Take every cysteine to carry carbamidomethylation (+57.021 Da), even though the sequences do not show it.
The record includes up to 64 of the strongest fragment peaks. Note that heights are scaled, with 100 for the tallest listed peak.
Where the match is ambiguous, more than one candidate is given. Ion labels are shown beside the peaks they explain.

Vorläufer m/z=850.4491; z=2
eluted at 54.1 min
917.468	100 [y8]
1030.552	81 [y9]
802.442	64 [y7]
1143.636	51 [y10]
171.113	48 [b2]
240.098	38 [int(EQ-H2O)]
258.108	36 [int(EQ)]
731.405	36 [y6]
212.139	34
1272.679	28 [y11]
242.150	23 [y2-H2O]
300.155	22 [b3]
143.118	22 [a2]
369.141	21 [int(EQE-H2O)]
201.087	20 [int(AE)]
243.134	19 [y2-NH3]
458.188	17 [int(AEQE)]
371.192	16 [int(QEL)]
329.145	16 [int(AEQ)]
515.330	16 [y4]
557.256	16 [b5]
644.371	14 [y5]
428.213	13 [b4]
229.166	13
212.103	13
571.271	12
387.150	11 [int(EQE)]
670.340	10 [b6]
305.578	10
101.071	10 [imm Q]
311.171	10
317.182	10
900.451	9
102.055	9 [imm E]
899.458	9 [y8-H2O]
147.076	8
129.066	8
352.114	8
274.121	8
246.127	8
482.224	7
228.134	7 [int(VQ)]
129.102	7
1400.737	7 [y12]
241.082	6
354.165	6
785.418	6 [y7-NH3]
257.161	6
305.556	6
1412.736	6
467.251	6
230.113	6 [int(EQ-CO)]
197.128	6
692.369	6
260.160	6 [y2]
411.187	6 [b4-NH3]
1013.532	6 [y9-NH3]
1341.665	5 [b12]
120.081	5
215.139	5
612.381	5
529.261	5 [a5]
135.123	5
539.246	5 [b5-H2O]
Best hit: VAEQELLDASERVQL - almost certain
Modified residues: none; Share of listed intensity explained: 78%; Cleavages seen: 12 of 14; Cleavage: one end was not made by the enzyme

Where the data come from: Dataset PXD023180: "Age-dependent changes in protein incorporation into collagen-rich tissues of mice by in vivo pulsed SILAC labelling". The sample under study is from Mus musculus. Conditions of this sample: treatment: pulsed SILAC heavy lysine diet. The peptides come from proteins digested with trypsin. Spectra were acquired by HCD fragmentation.